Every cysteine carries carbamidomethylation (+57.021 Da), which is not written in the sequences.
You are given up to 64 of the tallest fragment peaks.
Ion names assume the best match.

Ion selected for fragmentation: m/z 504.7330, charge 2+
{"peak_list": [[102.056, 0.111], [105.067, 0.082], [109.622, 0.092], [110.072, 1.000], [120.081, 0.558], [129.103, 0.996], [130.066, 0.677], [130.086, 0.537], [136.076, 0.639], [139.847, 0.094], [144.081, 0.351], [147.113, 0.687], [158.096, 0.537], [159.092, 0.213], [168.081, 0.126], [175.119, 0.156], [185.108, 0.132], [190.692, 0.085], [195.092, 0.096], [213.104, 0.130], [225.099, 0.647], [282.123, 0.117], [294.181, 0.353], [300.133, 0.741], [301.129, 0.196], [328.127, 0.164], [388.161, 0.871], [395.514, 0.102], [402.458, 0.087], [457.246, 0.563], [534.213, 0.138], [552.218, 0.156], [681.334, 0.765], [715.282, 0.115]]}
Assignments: 110.072: imm. H; 120.081: imm. F; 129.103: y1-H2O; 130.086: y1-NH3; 136.076: imm. Y; 147.113: y1; 159.092: imm. W; 225.099: int. SH; 294.181: y2; 300.133: a2; 301.129: int. HY; 328.127: b2; 388.161: int. SHY; 457.246: y3; 534.213: b4-H2O; 552.218: b4; 681.334: y5; 715.282: b5
First choice: (+26.02)-DWSHYFK
Assignment confidence: very likely
Mass error: +1.3 ppm; Explained intensity: 76%; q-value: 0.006; Source protein: Keratin, type I cytoskeletal 18 (KRT18, P05783); Protein's organism: Homo sapiens; Order not shown by the fragments: D1-W2, S3-H4

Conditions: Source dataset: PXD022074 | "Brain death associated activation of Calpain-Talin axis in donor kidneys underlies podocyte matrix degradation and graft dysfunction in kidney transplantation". In terms of species, the sample is from Homo sapiens. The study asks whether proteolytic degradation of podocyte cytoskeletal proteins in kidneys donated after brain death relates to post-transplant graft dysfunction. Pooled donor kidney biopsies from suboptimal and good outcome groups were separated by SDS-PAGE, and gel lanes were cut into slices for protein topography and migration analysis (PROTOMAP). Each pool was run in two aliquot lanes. Conditions of this sample: run type: fraction series; material: kidney cortex biopsy, pooled; fraction: gel slice 14. The proteins underwent trypsin digestion. Instrument used: Q Exactive HF.